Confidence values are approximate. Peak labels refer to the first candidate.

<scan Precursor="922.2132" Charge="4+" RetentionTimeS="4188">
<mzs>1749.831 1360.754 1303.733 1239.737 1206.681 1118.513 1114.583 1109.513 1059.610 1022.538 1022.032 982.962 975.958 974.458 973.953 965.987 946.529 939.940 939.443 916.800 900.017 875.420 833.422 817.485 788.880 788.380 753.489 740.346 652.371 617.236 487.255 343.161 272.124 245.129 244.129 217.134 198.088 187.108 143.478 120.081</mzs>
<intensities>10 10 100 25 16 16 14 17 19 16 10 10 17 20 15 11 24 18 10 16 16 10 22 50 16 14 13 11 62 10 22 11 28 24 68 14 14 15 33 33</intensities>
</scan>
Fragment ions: 817.485 y7, 946.529 y8, 1059.610 y9, 1206.681 y10, 1303.733 y11, 652.371 y11^2, 272.124 b2, 343.161 b3, 617.236 b5, 1749.831 b15, 875.420 b15^2, 939.940 b16^2, 1118.513 b20^2, 753.489 y7-64, 1239.737 y11-64, 1109.513 b20-18^2, 244.129 a2, 217.134 internal FP-28, 245.129 internal FP, 487.255 internal PFIE, 120.081 imm(F)
Ranked matches:
1. D[Carbamidomethyl]VANC[Carbamidomethyl]LFTALSHSYLEAANTFPFIEPLVTLM[Oxidation]K	very low
2. [Carbamidomethyl]-DVANC[Carbamidomethyl]LFTALSHSYLEAANTFPFIEPLVTLM[Oxidation]K	very low
Precursor neutral mass: 3684.824 Da

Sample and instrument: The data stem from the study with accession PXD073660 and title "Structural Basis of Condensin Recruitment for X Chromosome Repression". Origin (species): Caenorhabditis elegans. Sample conditions: treatment: BS3 cross-linking; dose: 0.5 mM BS3; extract: in-gel trypsin digest of cross-linked bands. Proteins were cut into peptides with trypsin. MS instrument: Orbitrap Ascend.